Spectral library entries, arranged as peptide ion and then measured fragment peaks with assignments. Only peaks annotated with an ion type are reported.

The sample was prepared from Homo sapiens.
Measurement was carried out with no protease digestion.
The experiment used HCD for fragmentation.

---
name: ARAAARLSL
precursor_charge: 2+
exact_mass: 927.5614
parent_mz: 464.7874
peaks:
  112.087: 17  # immonium R-NH3
  132.102: 18  # y1
  211.119: 100  # b2-NH3
  219.135: 34  # y2
  228.147: 15  # b2
  282.158: 20  # b3-NH3
  290.671: 24  # b6-NH3++
  299.183: 52  # b3
  370.221: 22  # b4
  390.728: 15  # b8-NH3++
  399.244: 24  # b8++
  441.259: 19  # b5
  559.364: 19  # y5
  580.333: 74  # b6-NH3
  630.402: 32  # y6
  693.421: 24  # b7-NH3
  701.430: 88  # y7
  840.518: 21  # y8-NH3
Reliability: 99%